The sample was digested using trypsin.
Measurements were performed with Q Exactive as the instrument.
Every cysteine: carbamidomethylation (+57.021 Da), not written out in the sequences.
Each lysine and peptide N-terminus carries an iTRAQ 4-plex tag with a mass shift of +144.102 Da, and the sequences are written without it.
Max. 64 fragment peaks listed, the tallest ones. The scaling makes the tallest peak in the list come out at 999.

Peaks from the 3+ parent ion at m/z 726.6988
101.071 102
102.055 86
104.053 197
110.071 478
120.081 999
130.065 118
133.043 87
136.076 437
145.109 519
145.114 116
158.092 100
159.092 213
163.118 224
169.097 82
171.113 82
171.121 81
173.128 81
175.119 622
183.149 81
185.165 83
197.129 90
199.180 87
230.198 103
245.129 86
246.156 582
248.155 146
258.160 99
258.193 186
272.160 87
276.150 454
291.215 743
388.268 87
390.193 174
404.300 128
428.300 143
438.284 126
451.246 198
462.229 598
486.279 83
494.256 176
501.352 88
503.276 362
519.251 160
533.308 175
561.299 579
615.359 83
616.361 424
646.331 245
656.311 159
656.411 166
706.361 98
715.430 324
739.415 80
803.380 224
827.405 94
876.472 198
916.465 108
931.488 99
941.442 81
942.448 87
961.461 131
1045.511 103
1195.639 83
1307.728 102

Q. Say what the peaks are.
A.
102.055,immonium E
104.053,immonium M
110.071,immonium H
120.081,immonium F
145.109,tag ion
158.092,y1-NH3
175.119,y1
246.156,y2
390.193,b2
503.276,b3
519.251,y5
616.361,b4
656.311,y6
715.430,b5
803.380,y7
916.465,y8
1045.511,y9

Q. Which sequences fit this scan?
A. NMLLVMDTAEIFHSADAR
Assignment confidence: fairly high

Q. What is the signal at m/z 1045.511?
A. That's y9 at m/z 1045.511, in other words the last 9 residues (EIFHSADAR), charge 1+.

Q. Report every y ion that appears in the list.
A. y1, y2, y5, y6, y7, y8 and y9.